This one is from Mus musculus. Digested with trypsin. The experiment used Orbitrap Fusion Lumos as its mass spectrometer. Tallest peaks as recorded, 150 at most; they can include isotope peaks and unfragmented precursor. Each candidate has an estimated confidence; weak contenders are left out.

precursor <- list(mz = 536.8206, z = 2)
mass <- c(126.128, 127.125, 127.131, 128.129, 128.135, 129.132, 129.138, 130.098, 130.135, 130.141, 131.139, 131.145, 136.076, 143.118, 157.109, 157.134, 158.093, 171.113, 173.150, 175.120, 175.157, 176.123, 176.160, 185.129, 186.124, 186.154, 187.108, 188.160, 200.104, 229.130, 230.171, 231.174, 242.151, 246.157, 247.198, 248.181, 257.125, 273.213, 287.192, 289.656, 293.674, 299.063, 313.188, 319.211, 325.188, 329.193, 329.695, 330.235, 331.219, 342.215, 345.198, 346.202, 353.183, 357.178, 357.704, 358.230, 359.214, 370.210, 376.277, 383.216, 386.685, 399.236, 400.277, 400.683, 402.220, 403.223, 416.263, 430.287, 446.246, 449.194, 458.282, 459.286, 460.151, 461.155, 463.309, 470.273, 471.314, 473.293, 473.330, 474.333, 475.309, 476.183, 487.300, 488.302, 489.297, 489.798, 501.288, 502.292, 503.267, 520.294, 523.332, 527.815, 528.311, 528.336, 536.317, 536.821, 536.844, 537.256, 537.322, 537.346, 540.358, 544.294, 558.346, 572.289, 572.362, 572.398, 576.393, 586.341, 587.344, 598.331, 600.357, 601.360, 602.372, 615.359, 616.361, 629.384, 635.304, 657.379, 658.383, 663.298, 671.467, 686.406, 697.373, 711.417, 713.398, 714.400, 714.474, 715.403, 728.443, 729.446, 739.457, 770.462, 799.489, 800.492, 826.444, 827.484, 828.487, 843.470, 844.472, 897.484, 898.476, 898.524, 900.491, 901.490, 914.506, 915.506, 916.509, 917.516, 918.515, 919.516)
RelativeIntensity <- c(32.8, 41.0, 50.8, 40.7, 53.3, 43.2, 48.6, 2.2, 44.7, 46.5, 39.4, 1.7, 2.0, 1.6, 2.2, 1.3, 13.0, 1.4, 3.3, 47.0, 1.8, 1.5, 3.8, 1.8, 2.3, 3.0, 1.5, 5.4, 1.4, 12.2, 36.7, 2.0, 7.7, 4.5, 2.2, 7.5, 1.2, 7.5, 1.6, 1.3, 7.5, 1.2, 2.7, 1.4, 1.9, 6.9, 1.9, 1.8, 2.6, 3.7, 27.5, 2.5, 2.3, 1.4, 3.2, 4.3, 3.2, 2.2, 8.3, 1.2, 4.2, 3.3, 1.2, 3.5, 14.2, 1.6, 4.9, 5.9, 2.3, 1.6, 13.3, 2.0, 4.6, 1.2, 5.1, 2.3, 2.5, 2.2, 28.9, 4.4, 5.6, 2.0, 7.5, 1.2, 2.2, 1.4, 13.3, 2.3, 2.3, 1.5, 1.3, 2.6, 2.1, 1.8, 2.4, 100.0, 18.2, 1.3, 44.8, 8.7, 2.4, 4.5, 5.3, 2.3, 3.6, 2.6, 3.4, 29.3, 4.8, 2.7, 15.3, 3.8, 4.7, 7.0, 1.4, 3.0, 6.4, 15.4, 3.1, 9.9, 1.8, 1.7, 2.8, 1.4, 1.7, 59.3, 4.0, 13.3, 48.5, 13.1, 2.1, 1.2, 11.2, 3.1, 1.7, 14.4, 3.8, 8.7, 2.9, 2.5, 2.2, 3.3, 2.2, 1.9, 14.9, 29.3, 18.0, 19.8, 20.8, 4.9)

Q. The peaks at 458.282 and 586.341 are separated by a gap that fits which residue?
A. The gap amounts to 128.059; the matching residue is glutamine (Q) at residue mass 128.059.

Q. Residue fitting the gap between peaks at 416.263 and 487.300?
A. The gap equals 71.037 and corresponds to alanine (A), which has a residue mass of 71.037.

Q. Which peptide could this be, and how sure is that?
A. [TMT6plex]-DLQAGLAR [99%]

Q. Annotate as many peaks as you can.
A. y1+ +R 175.120 | y2+ +A 246.157 | y4+ +GL 416.263 | y5+ +A 487.300 | y6+ +Q 615.359 | y7+ +L 728.443 | b1+ +[TMT6plex]-D 345.198 | b2+ +L 458.282 | b3+ +Q 586.341 | b4+ +A 657.379 | b5+ +G 714.400 | b6+ +L 827.484 | b7+ +A 898.524 | y1-H2O+ 157.109 | y1-NH3+ 158.093 | y2-NH3+ 229.130 | y3-NH3+ 342.215 | y4-NH3+ 399.236 | y5-NH3+ 470.273 | y6-NH3+ 598.331 | y7-NH3+ 711.417 | b5-NH3+ 697.373 | a2+ 430.287 | a3+ 558.346 | a4+ 629.384 | a5+ 686.406 | a6+ 799.489 | p-H2O++ 527.815 | p-NH3++ 528.311 | p++ 536.821 | internal GL-CO 143.118 | internal LA-CO 157.134 | internal GL 171.113 | internal LA 185.129 | internal QA 200.104 | internal LQ 242.151 | internal QAG 257.125 | internal LQA 313.188 | internal LQAG 370.210 | tag ion 230.171 | reporter ion 126.128 | reporter ion 127.125 | reporter ion 127.131 | reporter ion 128.129 | reporter ion 128.135 | reporter ion 129.132 | reporter ion 129.138 | reporter ion 130.135 | reporter ion 130.141 | reporter ion 131.139 | reporter ion 131.145 | y1+ isotope 176.123 | tag ion isotope 231.174 | b1+ isotope 346.202 | b2+ isotope 459.286 | y5+ isotope 488.302 | p++ isotope 537.322 | b3+ isotope 587.344 | y6+ isotope 616.361 | b4+ isotope 658.383 | b5+ isotope 715.403 | y7+ isotope 729.446 | a6+ isotope 800.492 | b6+ isotope 828.487
Looks chimeric with: [TMT6plex]-TDGC[Carbamidomethyl]HAYLSK[TMT6plex]/3 at m/z 537.29, with y1+ 376.277 | b2+ 446.246 | y2+ 463.309 | b3+ 503.267 | y3+ 576.393 | b4+ 663.298 | y4+ 739.457